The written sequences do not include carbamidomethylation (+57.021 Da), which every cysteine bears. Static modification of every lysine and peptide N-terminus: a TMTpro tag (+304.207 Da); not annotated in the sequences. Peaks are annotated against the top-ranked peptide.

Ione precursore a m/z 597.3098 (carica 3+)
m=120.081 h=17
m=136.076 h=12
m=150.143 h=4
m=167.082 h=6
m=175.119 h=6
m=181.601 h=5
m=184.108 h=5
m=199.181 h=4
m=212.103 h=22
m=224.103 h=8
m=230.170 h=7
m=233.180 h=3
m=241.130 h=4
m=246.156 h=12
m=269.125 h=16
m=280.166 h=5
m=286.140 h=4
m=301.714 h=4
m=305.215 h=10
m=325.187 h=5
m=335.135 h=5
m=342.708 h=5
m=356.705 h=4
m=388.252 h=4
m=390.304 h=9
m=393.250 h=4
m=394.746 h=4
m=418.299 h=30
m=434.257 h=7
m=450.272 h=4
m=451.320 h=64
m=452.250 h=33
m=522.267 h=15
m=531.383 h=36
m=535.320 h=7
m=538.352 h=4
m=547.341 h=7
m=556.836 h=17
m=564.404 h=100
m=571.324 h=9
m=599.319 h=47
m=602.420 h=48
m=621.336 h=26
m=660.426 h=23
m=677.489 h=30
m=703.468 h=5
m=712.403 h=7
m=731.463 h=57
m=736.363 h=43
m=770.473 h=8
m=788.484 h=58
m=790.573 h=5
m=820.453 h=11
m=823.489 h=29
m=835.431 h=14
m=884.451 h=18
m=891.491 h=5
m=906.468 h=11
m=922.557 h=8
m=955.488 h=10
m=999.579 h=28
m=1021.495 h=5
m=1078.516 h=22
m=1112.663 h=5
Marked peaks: 120.08: imm. F, 175.12: y1, 246.16: y2, 286.14: int(LGD), 305.22: tag ion, 452.25: b1, 522.27: y4, 535.32: b2-CH4SO, 571.32: a2, 599.32: b2, 621.34: y5, 712.40: b3, 736.36: y6, 820.45: b5-CH4SO, 835.43: y7, 884.45: b5, 891.49: b6-CH4SO, 906.47: y8, 955.49: b6, 1021.50: y9, 1078.52: y10
Leading candidate: M[Oxidation]FLGDAVDVFEAR - 0.99
Formula: C74[13C]7H125N17[15N]2O24S
Precursor mass error: +1.9 ppm
Explained intensity: 32%
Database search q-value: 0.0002
Observed mass: 1788.908 Da
Order taken from the database: F10-E11

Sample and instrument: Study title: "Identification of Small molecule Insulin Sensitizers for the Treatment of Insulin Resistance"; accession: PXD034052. The sample was taken from Mus musculus. Experimental condition: multiplex: pooled TMTpro-16plex channels of mixed experimental conditions. The digesting enzyme was trypsin. Mass spectrometer: Orbitrap Eclipse. Fragmentation method: HCD.